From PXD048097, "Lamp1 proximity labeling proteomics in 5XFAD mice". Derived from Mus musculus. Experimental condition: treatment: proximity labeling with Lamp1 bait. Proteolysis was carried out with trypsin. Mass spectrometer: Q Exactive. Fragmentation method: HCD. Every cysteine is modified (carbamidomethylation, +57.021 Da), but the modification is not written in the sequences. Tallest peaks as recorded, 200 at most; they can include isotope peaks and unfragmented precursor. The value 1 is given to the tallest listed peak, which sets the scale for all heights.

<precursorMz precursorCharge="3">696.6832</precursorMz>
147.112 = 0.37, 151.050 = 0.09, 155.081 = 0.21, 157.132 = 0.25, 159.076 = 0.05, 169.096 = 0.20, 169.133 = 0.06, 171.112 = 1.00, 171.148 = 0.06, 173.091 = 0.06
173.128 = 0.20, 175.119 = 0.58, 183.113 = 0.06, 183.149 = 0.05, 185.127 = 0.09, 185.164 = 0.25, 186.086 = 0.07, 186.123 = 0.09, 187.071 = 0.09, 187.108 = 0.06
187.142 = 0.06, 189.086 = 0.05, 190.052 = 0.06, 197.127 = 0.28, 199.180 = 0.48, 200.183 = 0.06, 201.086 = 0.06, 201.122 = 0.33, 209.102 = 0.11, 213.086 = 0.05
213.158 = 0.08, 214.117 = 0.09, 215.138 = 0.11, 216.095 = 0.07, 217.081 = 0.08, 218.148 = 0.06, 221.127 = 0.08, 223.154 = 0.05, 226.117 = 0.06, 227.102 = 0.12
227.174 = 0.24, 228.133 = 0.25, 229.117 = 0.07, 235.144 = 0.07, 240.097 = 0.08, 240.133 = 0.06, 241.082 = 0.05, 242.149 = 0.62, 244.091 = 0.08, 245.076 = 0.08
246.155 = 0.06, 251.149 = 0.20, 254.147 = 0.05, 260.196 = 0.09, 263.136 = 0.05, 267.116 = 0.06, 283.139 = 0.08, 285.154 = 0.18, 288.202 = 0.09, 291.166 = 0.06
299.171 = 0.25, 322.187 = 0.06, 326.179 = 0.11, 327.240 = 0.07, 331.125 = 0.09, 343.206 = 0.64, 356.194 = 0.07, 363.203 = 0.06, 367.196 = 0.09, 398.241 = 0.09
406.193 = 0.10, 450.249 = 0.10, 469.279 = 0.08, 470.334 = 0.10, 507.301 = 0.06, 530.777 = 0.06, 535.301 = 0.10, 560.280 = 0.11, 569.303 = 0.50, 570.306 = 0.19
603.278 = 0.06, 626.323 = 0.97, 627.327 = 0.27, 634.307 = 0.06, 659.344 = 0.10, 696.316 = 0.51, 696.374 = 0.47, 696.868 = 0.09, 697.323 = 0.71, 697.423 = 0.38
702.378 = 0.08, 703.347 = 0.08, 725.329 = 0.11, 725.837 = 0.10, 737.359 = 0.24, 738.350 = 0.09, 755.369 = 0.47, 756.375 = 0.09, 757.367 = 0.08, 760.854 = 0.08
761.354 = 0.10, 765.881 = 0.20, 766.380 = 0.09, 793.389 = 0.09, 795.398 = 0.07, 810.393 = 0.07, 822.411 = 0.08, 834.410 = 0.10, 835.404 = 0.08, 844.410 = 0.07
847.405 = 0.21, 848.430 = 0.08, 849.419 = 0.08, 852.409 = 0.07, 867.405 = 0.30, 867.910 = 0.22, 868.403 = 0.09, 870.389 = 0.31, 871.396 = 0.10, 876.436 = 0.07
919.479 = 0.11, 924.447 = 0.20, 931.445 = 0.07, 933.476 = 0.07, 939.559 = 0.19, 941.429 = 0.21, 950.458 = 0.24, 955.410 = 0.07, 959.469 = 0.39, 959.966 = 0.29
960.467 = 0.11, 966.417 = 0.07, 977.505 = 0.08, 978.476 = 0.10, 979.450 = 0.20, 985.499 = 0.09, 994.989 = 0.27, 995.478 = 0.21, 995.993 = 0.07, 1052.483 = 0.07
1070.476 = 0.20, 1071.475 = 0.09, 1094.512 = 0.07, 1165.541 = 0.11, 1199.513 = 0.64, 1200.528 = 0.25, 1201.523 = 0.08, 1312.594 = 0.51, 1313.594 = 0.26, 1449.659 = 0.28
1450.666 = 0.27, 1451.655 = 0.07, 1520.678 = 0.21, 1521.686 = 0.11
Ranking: {"VAAINVAHLEEADEGPEPAR": "confident, 99%"}
PTMs: none
Chemical formula: C89H142N26O32
Monoisotopic mass: 2087.0283 Da
Bonds covered: 18 of 19
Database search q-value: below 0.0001
Taxon: Mus musculus
Residues the ladder does not order: P16-E17
Explained peaks: internal-GP (155.081); internal-AI-CO (157.132); internal-AD-CO (159.076); internal-PA (169.096); b2+ (171.112); internal-EA-CO (173.091); y1+ (175.119); internal-AI (185.127); internal-NV-CO (186.123); internal-AD (187.071); internal-EA (201.086); internal-AH (209.102); internal-NV (214.117); internal-DE-CO (217.081); internal-HL-CO (223.154); internal-PE (227.102); internal-IN (228.133); b3+ (242.149); internal-DE (245.076); y2+ (246.155); internal-HL (251.149); y5++ (285.154); internal-AIN (299.171); internal-AHL (322.187); y3-NH3+ (326.179); y3+ (343.206); internal-AINV (398.241); b5+ (469.279); y5+ (569.303); y5+ isotope (570.306); y6+ (626.323); y6+ isotope (627.327); y13++ (725.329); y13++ isotope (725.837); y7-H2O+ (737.359); y7-NH3+ (738.350); y7+ (755.369); y7+ isotope (756.375); y14++ (760.854); y14++ isotope (761.354); y15++ (810.393); y16++ (867.405); y16++ isotope (867.910); y8+ (870.389); y8+ isotope (871.396); y9+ (941.429); y18-H2O++ (950.458); y18++ (959.469); y18++ isotope (959.966); y18++ 2nd isotope (960.467); y19++ (994.989); y10+ (1070.476); y10+ isotope (1071.475); y11+ (1199.513); y12+ (1312.594); y12+ isotope (1313.594); y13+ (1449.659); y13+ isotope (1450.666); y14+ (1520.678); y14+ isotope (1521.686)